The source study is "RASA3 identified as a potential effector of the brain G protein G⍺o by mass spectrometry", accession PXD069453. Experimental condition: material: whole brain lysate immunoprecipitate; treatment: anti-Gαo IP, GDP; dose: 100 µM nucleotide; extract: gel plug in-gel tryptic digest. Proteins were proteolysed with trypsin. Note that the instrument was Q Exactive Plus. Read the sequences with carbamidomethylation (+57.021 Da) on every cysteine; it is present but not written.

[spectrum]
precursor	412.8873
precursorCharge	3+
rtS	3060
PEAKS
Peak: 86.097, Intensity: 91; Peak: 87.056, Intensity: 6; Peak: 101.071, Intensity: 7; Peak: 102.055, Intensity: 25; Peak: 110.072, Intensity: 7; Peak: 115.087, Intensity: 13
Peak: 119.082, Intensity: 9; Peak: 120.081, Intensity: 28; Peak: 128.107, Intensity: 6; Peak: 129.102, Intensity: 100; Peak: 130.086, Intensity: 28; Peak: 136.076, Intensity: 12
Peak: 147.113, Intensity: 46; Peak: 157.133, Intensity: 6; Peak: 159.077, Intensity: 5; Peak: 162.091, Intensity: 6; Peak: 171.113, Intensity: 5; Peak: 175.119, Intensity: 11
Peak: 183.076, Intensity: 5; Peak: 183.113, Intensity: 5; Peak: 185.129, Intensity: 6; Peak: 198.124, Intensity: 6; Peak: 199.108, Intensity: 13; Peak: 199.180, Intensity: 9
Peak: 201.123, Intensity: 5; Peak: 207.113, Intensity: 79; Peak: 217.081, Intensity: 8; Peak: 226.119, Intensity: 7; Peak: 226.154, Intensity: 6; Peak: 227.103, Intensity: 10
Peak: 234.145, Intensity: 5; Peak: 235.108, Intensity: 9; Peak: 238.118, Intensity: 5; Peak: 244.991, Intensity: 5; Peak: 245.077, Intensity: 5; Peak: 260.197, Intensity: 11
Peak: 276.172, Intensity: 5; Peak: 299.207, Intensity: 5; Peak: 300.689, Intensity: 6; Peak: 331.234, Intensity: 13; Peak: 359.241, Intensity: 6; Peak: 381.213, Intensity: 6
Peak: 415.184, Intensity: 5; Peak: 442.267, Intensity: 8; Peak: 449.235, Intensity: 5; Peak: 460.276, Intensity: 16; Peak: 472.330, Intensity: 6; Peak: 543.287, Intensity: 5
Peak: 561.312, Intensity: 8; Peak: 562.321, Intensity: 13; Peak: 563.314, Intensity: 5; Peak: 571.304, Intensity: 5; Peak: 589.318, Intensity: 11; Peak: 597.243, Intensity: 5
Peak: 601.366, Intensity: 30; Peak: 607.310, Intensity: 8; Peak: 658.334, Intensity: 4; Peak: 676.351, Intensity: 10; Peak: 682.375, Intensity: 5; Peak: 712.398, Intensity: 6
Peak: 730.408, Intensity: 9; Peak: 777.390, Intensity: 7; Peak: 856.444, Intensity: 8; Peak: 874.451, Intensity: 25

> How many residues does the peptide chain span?
11 amino acid residues.

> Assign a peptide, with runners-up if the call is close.
- SFKPTSEEALK | 99%

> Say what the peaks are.
147.113,y1
260.197,y2
331.234,y3
460.276,y4
589.318,y5
676.351,y6
874.451,y8
235.108,b2
129.102,y1-H2O
130.086,y1-NH3
442.267,y4-H2O
571.304,y5-H2O
658.334,y6-H2O
856.444,y8-H2O
543.287,b5-H2O
207.113,a2
157.133,internal-AL-CO
171.113,internal-PT-CO
185.129,internal-AL
199.108,internal-PT
217.081,internal-SE
226.154,internal-KP
276.172,internal-FK
415.184,internal-PTSE
86.097,immonium L/I
102.055,immonium E
120.081,immonium F

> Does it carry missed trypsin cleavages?
There are none.